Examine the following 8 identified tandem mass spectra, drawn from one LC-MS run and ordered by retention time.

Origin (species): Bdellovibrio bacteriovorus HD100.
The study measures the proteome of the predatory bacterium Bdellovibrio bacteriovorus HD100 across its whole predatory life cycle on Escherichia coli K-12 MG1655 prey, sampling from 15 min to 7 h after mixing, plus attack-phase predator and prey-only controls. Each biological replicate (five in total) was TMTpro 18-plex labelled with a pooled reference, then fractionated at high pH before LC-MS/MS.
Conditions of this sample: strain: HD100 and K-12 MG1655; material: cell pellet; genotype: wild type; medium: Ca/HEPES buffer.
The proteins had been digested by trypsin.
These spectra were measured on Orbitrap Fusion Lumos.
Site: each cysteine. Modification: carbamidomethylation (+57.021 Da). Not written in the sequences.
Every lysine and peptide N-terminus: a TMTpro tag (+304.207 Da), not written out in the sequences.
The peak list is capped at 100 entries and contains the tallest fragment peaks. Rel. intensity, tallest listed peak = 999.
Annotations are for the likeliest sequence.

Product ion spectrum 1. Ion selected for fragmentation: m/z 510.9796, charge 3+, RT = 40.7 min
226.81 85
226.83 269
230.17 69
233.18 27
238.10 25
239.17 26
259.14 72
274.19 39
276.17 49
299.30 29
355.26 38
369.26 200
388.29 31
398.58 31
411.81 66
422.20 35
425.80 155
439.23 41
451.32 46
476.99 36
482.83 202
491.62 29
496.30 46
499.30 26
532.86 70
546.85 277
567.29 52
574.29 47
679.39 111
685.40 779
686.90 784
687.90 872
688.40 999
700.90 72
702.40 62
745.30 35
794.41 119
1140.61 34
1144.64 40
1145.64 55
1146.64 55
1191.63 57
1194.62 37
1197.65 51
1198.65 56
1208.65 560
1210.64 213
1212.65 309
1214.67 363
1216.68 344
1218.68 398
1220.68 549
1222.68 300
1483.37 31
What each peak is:
276.17,y2 +TR
439.23,y3 +Y
567.29,y4 +Q
794.41,y6 +IN
369.26,b1++ +K
425.80,b2++ +I
482.83,b3++ +N
546.85,b4++ +Q
259.14,y2-NH3
422.20,y3-NH3
Call: KINQYTR (fairly confident)
Mods: only the fixed ones | Formula: C56[13C]14H117N15[15N]4O18 | Bond coverage: 5 of 6

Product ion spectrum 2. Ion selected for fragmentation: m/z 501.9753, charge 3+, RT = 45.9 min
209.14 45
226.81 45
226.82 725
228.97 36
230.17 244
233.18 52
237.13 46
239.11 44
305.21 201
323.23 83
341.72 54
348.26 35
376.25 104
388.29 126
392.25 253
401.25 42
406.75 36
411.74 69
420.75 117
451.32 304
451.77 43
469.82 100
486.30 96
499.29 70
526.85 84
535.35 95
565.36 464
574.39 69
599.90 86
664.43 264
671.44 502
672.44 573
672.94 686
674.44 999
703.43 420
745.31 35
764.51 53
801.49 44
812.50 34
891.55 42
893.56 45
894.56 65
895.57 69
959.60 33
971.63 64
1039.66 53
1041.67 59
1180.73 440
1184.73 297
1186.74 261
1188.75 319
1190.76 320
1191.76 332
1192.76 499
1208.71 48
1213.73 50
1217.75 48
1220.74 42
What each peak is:
451.32,y1 +K
565.36,y2 +N
664.43,y3 +V
801.49,y4 +H
401.25,y4++
451.77,y5++ +T
392.25,b1 +S
703.43,b4 +PLT
420.75,b5++ +H
411.74,b5-H2O++
574.39,a3
305.21,intact tag
Call: SPLTHVNK (confident)
Mods: only the fixed ones | Formula: C55[13C]14H116N14[15N]4O18 | Bond coverage: 6 of 7

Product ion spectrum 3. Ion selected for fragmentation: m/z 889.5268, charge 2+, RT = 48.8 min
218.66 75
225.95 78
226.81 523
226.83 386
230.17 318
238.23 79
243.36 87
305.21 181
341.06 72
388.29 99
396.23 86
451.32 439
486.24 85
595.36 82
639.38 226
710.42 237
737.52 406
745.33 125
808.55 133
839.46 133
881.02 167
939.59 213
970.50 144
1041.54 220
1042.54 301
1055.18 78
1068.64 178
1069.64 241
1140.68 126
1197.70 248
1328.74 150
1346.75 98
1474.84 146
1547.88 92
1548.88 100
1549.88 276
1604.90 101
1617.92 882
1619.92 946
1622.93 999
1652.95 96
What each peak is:
451.32,y1 +K
639.38,y3 +GM
710.42,y4 +A
839.46,y5 +E
970.50,y6 +M
1041.54,y7 +A
737.52,b1 +K
808.55,b2 +A
939.59,b3 +M
1068.64,b4 +E
881.02,p-NH3++
305.21,intact tag
Call: KAMEAGMK (confident)
Mods: only the fixed ones | Formula: C59[13C]21H139N13[15N]6O20S2 | Bond coverage: 6 of 7

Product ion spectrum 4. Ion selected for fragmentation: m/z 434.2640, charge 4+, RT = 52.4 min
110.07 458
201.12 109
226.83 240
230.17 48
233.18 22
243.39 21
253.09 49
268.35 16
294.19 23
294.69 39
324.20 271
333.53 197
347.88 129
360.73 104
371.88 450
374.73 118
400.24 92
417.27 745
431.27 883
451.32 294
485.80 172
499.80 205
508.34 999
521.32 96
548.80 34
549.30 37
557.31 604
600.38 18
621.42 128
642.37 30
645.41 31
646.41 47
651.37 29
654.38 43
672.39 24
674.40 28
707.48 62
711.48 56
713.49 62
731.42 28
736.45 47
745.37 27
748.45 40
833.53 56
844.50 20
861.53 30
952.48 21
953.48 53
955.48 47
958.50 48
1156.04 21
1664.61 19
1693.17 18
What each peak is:
451.32,y1 +K
508.34,y2 +G
621.42,y3 +I
736.45,y4 +D
748.45,b4
374.73,b4++
861.53,b5 +L
431.27,b5++
499.80,b6++ +H
333.53,b6+++
557.31,b7++ +D
371.88,b7+++
642.37,b9++ +IG
600.38,b3-NH3
731.42,b4-NH3
844.50,b5-NH3
548.80,b7-NH3++
833.53,a5
253.09,internal HD
110.07,immonium H
549.30,b7-NH3++ 13C
Call: RVGMLHDIGK (confident)
Mods: only the fixed ones | Formula: C64[13C]14H134N18[15N]4O19S | Bond coverage: 6 of 9

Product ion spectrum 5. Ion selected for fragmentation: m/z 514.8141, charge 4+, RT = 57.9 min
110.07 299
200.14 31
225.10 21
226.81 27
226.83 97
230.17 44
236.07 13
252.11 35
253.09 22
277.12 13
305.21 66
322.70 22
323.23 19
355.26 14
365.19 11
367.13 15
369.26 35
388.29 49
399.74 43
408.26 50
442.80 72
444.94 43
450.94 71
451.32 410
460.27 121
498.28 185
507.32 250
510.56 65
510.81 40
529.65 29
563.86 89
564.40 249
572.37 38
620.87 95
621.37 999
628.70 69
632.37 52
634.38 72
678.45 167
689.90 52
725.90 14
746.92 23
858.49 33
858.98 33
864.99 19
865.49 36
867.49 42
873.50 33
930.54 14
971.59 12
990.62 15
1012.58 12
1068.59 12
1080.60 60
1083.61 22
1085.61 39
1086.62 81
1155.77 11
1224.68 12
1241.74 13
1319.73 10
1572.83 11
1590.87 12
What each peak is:
451.32,y1 +K
564.40,y2 +L
678.45,y3 +N
408.26,y4++ +H
930.54,y5 +D
1319.73,y8 +FEI
369.26,b1++ +K
442.80,b2++ +F
507.32,b3++ +E
563.86,b4++ +I
1241.74,b5 +D
621.37,b5++
689.90,b6++ +H
460.27,b6+++
746.92,b7++ +N
498.28,b7+++
399.74,y4-NH3++
510.56,p-NH3++++
225.10,internal DH-CO
252.11,internal HN
253.09,internal DH
277.12,internal FE
365.19,internal HNL
367.13,internal DHN
110.07,immonium H
305.21,intact tag
510.81,p-NH3++++ 13C
Call: KFEIDHNLK (confident)
Mods: only the fixed ones | Formula: C76[13C]21H157N17[15N]6O24 | Bond coverage: 8 of 8

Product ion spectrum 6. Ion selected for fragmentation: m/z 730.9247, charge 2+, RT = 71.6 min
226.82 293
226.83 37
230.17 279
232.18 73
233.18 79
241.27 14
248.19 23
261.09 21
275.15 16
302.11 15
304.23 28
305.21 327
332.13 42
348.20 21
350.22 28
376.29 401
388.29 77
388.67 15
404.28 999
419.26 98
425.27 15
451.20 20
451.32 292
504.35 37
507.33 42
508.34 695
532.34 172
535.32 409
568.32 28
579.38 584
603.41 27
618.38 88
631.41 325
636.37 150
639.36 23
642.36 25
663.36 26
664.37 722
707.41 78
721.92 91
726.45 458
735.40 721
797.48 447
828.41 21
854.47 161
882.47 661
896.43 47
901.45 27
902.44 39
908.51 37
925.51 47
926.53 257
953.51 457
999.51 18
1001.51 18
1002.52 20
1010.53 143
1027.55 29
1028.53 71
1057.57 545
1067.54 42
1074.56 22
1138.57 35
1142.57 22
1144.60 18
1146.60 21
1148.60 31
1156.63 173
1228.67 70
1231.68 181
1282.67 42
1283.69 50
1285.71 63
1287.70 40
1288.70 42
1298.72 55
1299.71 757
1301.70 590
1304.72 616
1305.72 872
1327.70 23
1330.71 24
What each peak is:
451.32,y1 +K
508.34,y2 +G
579.38,y3 +A
726.45,y4 +F
797.48,y5 +A
926.53,y6 +E
1057.57,y7 +M
404.28,b1 +V
535.32,b2 +M
664.37,b3 +E
735.40,b4 +A
882.47,b5 +F
953.51,b6 +A
1010.53,b7 +G
908.51,y6-H2O
376.29,a1
507.33,a2
636.37,a3
707.41,a4
854.47,a5
925.51,a6
721.92,p-H2O++
261.09,internal ME
332.13,internal MEA
305.21,intact tag
Call: VMEAFAGK (confident)
Mods: only the fixed ones | Formula: C54[13C]14H111N11[15N]4O17S | Bond coverage: 7 of 7

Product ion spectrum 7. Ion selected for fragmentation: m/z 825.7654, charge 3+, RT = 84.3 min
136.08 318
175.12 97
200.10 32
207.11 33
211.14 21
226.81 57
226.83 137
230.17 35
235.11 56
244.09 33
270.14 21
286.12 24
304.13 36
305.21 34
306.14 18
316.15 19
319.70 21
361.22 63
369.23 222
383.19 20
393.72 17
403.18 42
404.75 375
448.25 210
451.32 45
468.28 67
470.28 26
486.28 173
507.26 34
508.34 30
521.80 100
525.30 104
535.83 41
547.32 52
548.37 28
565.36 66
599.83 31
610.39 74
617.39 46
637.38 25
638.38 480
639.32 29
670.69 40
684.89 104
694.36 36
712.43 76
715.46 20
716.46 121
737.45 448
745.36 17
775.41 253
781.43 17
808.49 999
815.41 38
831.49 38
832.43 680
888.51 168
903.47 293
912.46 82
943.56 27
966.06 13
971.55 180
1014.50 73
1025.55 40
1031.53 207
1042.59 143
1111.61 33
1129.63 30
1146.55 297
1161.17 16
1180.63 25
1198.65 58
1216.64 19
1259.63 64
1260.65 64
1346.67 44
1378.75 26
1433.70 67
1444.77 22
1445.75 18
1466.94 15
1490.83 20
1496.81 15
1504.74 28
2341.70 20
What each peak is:
175.12,y1 +R
361.22,y3 +SV
448.25,y4 +S
547.32,y5 +V
775.41,y7 +PM
832.43,y8 +G
903.47,y9 +A
1031.53,y10 +Q
1146.55,y11 +D
1259.63,y12 +L
1346.67,y13 +S
1433.70,y14 +S
1504.74,y15 +A
468.28,b1 +Y
525.30,b2 +G
638.38,b3 +I
737.45,b4 +V
808.49,b5 +A
971.55,b6 +Y
1042.59,b7 +A
1216.64,b9 +SS
1444.77,b11 +LD
815.41,y8-NH3
1014.50,y10-NH3
507.26,y10-H2O++
1111.61,b8-H2O
1198.65,b9-H2O
610.39,a3
943.56,a6
200.10,internal QA
207.11,internal AY-CO
235.11,internal AY
244.09,internal DQ
286.12,internal GPM
306.14,internal AYA
316.15,internal SLD
403.18,internal SSLD
136.08,immonium Y
305.21,intact tag
1260.65,y12 13C
Call: YGIVAYASSLDQAGPMVSSVR (confident)
Mods: only the fixed ones | Formula: C103[13C]7H176N26[15N]2O34S | Bond coverage: 18 of 20

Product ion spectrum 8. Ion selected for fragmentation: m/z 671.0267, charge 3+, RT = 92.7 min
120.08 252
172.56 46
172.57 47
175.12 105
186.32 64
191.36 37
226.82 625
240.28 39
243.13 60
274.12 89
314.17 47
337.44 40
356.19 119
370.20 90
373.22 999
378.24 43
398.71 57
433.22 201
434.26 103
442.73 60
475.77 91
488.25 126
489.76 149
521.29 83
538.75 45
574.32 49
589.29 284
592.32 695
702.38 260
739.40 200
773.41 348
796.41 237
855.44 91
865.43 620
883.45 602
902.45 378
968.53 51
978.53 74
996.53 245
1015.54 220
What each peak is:
175.12,y1 +R
373.22,y3 +PT
488.25,y4 +D
589.29,y5 +T
702.38,y6 +I
773.41,y7 +A
902.45,y8 +E
1015.54,y9 +L
434.26,b1 +E
521.29,b2 +S
592.32,b3 +A
739.40,b4 +F
796.41,b5 +G
883.45,b6 +S
996.53,b7 +L
356.19,y3-NH3
442.73,y8-H2O++
574.32,b3-H2O
865.43,b6-H2O
978.53,b7-H2O
855.44,a6
968.53,a7
243.13,internal LE
314.17,internal LEA
120.08,immonium F
Call: ESAFGSLLEAITDPTR (confident)
Mods: only the fixed ones | Formula: C82[13C]7H144N20[15N]2O30 | Bond coverage: 14 of 15